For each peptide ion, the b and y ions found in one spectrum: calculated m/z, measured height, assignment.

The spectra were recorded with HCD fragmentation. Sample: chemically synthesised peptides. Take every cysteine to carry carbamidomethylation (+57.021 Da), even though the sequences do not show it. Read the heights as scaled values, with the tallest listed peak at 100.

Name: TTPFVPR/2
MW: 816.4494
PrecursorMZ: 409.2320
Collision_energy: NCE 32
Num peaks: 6
203.103 15 b2
272.172 25 y2
308.184 51 y5²⁺
371.240 38 y3
518.309 90 y4
615.361 100 y5

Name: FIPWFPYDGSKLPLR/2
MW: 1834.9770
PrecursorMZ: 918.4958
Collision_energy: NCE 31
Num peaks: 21
175.119 5 y1
261.160 8 b2
358.213 3 b3
385.256 12 y3
498.340 3 y4
544.292 2 b4
573.319 18 y10²⁺
626.435 1 y5
646.854 31 y11²⁺
691.360 4 b5
713.467 2 y6
739.893 4 y12²⁺
770.488 20 y7
788.413 74 b6
844.962 2 y14²⁺
885.515 4 y8
1048.579 7 y9
1145.631 100 y10
1292.700 22 y11
1478.779 5 y12
1575.832 12 y13

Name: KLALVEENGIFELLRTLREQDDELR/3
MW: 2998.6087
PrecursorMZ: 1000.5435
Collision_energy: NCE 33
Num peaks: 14
175.119 56 y1
242.186 19 b2
288.203 100 y2
313.223 19 b3
417.246 67 y3
426.307 26 b4
525.376 19 b5
532.273 78 y4
637.820 7 y10²⁺
654.419 7 b6
828.955 11 y13²⁺
1052.063 11 y17²⁺
1234.679 11 b21²⁺
1238.127 15 y20²⁺

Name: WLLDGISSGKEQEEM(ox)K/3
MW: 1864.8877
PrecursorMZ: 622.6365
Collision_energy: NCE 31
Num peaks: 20
147.113 7 y1
294.148 13 y2
300.171 31 b2
413.255 1 b3
423.191 4 y3
497.729 1 y8²⁺
528.282 1 b4
541.245 6 y9²⁺
552.233 4 y4
584.761 27 y10²⁺
641.303 7 y11²⁺
669.814 40 y12²⁺
680.292 2 y5
727.327 47 y13²⁺
783.869 100 y14²⁺
809.335 5 y6
840.411 32 y15²⁺
994.451 6 y8
1081.483 8 y9
1168.515 19 y10